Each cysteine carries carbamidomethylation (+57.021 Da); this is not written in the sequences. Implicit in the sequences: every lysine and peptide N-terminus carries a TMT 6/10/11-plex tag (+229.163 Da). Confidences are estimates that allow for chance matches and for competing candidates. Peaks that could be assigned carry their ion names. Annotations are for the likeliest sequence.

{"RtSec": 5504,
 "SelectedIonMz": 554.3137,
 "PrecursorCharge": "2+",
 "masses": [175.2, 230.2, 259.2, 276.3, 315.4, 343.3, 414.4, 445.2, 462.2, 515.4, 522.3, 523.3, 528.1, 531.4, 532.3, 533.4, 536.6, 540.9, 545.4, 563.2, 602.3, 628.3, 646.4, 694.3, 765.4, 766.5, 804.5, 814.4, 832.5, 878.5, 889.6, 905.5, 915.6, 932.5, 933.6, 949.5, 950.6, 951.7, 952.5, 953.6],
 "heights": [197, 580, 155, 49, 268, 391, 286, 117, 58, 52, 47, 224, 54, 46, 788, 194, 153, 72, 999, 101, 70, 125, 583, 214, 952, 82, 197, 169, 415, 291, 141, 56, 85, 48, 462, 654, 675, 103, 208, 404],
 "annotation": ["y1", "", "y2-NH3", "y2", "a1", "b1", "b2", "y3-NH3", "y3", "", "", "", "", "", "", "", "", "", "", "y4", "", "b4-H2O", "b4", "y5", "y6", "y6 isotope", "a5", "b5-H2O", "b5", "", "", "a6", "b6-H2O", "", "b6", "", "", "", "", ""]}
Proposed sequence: IAMTWTR
Probability correct: 99%
Calculated monoisotopic mass: 1106.6109 Da | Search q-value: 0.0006 | From protein: Coiled-coil domain-containing protein 47 (PAPYR_8039, A0ABQ8UEV3) | Species: Paratrimastix pyriformis | Neutral mass: 1106.613 Da

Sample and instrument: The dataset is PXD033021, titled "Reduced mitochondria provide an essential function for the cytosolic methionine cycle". The sample is from Paratrimastix pyriformis. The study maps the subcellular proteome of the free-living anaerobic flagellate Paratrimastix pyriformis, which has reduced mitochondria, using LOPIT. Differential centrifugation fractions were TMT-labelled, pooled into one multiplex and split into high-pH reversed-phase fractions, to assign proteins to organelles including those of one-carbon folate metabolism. Recorded for this sample: material: cells; tmt channels: differential centrifugation subcellular fractions (LOPIT). The proteins were cleaved with trypsin. Acquisition details: instrument Orbitrap Fusion, fragmentation CID. Expect fragment mass errors of up to 0.5 m/z.